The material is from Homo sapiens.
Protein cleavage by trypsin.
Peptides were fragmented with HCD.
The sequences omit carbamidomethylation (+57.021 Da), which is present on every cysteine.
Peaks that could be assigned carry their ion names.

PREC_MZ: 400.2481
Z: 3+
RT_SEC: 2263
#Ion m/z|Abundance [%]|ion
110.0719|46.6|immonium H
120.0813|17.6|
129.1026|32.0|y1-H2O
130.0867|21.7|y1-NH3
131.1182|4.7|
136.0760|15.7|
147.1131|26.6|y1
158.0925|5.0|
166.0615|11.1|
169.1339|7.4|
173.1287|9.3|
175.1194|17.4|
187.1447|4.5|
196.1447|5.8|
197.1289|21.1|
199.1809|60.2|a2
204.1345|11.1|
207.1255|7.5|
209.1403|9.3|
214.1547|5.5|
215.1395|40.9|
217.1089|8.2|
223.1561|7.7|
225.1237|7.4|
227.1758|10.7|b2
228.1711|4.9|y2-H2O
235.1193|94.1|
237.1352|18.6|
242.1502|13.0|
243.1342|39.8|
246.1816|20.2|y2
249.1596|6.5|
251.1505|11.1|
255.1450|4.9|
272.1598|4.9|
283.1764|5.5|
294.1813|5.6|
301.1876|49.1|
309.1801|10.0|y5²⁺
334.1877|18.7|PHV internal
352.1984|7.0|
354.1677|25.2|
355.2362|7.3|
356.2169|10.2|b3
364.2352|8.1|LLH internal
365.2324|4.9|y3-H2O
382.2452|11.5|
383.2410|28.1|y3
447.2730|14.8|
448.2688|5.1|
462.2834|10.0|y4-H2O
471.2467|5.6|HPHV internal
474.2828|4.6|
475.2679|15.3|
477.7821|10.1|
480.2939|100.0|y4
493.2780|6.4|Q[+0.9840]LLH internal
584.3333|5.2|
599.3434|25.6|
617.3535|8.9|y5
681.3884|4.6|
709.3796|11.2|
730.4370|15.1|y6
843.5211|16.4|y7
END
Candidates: {"ILQ[+0.9840]LLHPHVK": 0.98}
Formula: C57H95N15O13
Calculated monoisotopic mass: 1197.7234 Da
Mass error: -0.8 ppm
From protein: Microprocessor complex subunit DGCR8 (DGCR8, Q8WYQ5)
Observed mass: 1197.722 Da